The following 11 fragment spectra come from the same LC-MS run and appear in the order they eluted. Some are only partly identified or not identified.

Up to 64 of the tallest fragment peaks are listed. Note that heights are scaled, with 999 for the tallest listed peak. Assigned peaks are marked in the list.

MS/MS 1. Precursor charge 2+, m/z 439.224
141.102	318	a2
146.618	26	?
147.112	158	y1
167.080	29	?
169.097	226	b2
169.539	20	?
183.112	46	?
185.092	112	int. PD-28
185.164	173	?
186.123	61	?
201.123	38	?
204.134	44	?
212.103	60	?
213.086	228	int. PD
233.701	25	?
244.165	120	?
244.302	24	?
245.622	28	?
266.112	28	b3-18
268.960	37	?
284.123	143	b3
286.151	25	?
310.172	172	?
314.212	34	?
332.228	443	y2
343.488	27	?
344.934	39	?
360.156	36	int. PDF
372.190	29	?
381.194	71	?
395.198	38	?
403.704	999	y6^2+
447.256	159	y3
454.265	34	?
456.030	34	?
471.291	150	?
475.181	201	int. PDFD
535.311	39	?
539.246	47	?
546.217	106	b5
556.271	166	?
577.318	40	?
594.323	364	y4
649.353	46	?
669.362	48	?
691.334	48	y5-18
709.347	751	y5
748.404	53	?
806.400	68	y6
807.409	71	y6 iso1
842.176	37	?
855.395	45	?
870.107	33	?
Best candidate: APDFDK[Carbamidomethyl]K
Certainty: 55%
Alternatives: APDFDKK[Carbamidomethyl] (20%); something else (25%)
Precursor neutral mass: 876.433 Da

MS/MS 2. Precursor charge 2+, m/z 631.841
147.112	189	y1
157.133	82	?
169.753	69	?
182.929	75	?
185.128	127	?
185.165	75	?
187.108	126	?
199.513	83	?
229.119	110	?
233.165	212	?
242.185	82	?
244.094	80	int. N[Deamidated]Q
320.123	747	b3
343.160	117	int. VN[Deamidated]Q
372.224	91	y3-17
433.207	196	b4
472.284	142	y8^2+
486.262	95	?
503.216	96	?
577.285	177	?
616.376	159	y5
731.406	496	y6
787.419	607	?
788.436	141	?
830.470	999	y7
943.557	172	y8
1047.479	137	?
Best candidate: GDFIVN[Deamidated]QVNKK
Certainty: 98%
Alternatives: -
Molecular formula: C56H91N15O18 | Protein match: Elongation factor G 2 (fusA2, Q6MP77) | Position in protein: 339-349 | Precursor neutral mass: 1261.667 Da | Stretches of unproven order: G1-F3, Q7-K10

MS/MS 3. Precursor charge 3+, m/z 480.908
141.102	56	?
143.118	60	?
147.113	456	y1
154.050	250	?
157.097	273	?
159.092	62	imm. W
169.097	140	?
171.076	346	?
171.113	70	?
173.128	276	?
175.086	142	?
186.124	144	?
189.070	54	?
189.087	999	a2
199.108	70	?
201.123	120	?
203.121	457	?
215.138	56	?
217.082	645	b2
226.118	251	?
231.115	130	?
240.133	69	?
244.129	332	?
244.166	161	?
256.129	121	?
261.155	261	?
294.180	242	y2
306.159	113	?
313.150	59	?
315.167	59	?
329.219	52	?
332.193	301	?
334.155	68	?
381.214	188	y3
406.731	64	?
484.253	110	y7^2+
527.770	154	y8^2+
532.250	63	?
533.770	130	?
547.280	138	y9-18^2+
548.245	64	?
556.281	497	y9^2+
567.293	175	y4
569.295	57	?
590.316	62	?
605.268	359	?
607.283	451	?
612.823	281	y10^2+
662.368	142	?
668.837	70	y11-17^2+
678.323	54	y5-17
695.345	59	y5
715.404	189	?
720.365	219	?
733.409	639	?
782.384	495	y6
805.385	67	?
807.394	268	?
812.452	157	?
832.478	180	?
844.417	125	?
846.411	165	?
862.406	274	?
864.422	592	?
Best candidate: SELGSK[Carbamidomethyl]SQWSFK
Certainty: 90%
Alternatives: -
Molecular formula: C64H97N17O21 | Precursor neutral mass: 1439.702 Da | Stretches of unproven order: S1-E2

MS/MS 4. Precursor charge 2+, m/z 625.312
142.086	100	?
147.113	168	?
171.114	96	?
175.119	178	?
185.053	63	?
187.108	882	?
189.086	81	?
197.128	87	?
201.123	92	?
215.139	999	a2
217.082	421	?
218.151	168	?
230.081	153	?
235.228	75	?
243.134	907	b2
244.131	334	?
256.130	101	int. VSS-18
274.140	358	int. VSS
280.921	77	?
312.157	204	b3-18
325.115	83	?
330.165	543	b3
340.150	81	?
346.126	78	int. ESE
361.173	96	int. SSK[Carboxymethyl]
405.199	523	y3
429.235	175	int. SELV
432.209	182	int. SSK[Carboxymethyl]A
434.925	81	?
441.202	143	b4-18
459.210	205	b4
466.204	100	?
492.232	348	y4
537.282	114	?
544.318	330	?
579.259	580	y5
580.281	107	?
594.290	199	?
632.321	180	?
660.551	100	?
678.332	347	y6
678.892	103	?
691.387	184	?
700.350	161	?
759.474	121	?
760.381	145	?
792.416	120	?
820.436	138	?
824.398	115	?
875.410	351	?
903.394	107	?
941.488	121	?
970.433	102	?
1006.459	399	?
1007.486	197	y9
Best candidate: IESELVSSK[Carboxymethyl]AE
Certainty: 70%
Alternatives: something else (30%)
Precursor neutral mass: 1248.609 Da

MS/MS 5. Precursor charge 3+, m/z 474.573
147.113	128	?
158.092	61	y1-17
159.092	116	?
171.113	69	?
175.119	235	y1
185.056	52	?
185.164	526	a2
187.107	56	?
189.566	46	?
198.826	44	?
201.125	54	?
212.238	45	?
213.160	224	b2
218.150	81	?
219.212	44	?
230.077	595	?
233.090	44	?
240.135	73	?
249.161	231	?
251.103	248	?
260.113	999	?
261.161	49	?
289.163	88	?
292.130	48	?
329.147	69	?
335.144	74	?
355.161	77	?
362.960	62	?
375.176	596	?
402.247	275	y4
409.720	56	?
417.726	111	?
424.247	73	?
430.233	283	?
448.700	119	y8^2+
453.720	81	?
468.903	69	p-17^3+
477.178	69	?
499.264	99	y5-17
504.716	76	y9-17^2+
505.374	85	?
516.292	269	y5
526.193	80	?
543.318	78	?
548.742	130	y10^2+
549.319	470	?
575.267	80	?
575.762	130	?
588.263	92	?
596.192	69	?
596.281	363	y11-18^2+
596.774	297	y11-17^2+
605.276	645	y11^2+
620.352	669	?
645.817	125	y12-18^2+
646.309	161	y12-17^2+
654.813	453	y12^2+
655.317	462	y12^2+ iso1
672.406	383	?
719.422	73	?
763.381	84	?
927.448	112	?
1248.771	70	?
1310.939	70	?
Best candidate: IVLAEVQDNGIGR plus a calcium ion in place of two protons (+37.947 Da), site not determined
Certainty: 90%
Alternatives: -
Precursor neutral mass: 1420.697 Da

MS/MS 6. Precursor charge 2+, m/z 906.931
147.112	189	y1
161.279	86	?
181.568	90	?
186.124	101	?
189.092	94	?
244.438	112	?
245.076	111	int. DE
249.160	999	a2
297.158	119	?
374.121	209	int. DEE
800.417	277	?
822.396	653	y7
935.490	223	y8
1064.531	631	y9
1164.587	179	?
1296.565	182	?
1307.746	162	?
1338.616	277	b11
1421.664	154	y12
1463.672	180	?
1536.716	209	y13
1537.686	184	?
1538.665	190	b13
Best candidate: YIDEEVEIPLDEAQK, carrying a sodium ion in place of a proton (+21.982 Da) at an undetermined site
Certainty: 90%
Alternatives: -
Protein match: Transcription termination/antitermination protein NusA (nusA, Q6MMS7) | Position in protein: 74-88 | Precursor neutral mass: 1811.847 Da

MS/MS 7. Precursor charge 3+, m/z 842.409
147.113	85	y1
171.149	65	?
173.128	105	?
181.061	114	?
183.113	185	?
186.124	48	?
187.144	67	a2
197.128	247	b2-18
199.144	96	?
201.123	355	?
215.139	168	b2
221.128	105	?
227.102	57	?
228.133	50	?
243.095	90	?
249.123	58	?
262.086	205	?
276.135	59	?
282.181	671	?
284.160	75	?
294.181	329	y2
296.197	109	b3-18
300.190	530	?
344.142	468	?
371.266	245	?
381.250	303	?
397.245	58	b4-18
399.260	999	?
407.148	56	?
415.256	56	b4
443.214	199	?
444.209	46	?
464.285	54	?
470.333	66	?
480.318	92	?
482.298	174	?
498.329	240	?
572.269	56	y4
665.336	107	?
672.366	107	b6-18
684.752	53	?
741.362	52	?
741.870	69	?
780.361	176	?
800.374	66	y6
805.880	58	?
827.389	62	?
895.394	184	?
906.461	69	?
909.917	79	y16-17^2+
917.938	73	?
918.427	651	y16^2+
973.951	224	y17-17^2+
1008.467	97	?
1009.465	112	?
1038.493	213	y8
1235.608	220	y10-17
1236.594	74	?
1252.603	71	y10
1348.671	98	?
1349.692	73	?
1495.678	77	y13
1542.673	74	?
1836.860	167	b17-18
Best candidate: LTVTFQPENGGETITHEVYN[Deamidated]FK
Certainty: 90%
Alternatives: -
Molecular formula: C114H169N27O38 | Precursor neutral mass: 2524.205 Da | Stretches of unproven order: L1-T2, V3-T4, F5-Q6, P7-N9, G10-E12, T13-I14, T15-H16, E17-V18, Y19-N20

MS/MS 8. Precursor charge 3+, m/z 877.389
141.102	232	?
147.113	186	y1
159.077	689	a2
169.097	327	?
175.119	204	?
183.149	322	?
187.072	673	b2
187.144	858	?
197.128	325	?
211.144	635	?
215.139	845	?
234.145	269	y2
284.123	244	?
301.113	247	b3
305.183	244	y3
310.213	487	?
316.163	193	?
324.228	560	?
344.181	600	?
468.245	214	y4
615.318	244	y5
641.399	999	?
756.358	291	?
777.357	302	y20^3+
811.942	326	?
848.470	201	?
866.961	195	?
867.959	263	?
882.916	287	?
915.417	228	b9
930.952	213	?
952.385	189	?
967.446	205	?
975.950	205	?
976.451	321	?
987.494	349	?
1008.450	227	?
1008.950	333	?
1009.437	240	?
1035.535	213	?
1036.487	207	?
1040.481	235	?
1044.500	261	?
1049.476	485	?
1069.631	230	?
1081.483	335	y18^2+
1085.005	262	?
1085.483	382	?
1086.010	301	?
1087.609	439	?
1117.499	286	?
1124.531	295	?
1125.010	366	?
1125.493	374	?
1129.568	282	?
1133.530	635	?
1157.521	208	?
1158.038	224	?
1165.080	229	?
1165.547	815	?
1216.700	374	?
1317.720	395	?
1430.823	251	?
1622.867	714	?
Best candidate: DANPAFADLM[Oxidation]FEQNGLNLFYASK plus a calcium ion in place of two protons (+37.947 Da), site not determined
Certainty: 40%
Alternatives: something else (60%)
Precursor neutral mass: 2629.145 Da

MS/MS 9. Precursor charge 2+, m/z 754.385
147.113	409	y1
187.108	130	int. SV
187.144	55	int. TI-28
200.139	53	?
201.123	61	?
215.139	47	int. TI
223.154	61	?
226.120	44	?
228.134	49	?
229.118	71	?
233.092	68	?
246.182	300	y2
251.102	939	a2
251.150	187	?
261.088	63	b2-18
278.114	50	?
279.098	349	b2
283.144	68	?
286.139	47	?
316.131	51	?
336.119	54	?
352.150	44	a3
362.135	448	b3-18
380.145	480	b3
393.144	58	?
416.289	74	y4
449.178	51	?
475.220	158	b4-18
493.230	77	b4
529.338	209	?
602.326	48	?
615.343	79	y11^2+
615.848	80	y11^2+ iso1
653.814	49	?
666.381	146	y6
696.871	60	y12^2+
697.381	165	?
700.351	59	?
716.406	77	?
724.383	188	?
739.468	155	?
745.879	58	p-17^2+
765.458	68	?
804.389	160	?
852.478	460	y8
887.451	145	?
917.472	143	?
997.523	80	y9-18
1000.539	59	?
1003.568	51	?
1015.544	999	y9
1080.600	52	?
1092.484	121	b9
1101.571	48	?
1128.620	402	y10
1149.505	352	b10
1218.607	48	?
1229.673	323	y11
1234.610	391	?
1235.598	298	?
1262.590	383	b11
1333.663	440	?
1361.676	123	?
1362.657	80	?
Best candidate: DYTIYSVVEGLVK plus a sodium ion in place of a proton (+21.982 Da), site not determined
Certainty: 90%
Alternatives: -
Protein match: Large ribosomal subunit protein bL27 (rpmA, Q6MGS4) | Position in protein: 56-68 | Precursor neutral mass: 1506.755 Da

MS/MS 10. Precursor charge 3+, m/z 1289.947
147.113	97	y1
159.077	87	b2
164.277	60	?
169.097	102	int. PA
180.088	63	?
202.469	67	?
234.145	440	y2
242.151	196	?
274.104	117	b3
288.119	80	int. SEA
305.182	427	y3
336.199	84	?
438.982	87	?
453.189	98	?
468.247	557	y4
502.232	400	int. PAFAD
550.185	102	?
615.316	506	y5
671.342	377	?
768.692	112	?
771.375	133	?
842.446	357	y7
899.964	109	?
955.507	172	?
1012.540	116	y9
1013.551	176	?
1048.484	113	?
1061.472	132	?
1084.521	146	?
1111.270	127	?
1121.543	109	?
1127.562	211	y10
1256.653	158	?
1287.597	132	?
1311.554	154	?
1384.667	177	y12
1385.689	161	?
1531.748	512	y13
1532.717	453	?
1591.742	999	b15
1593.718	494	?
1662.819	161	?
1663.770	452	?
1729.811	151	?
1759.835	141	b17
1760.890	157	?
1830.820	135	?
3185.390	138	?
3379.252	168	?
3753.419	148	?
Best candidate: SADFSEAVQTVRDANPAFADLMFEQN[Deamidated]GLNLFYASK
Certainty: 90%
Alternatives: -
Molecular formula: C172H255N43O57S | Protein match: Major outer membrane protein (Bd0427, Q6MQN4) | Position in protein: 90-124 | Precursor neutral mass: 3866.819 Da | Stretches of unproven order: S1-A2, F4-N15, P16-A17, F18-M22, E24-Q25, G27-L28, N29-L30

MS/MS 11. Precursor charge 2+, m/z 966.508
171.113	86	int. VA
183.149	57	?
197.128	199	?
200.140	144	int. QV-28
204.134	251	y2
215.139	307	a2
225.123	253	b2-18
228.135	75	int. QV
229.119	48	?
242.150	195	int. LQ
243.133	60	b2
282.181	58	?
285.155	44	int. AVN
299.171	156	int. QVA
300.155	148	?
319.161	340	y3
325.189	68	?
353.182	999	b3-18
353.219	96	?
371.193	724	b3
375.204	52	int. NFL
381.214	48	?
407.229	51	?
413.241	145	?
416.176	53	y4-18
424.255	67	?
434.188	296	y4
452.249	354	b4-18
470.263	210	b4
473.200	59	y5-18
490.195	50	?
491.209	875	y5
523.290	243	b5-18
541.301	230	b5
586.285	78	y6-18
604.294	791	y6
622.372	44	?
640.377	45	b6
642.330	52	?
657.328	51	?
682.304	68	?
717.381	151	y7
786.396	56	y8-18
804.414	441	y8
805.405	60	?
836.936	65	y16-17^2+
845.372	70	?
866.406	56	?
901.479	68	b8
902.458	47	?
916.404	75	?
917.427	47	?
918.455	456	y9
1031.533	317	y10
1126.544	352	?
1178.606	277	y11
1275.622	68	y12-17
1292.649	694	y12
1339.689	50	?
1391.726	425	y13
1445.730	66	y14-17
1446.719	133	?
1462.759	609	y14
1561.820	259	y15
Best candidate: ELQVAVNFLNSILGN[Deamidated]DGK
Certainty: 99%
Alternatives: -
Molecular formula: C85H138N22O29 | Protein match: Molybdopterin oxidoreductase (B9G79_10835, A0A1Z3N9A3) | Position in protein: 399-416 | Precursor neutral mass: 1931.001 Da | Stretches of unproven order: E1-L2, G17-K18

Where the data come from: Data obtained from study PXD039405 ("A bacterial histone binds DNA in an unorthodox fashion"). Conditions of this sample: organism: Bdellovibrio bacteriovorus; material: cells; extract: whole cell extract; method: Q Exactive, HCD, 120 min gradient. Proteolytic enzyme: trypsin. Spectra were acquired by HCD fragmentation.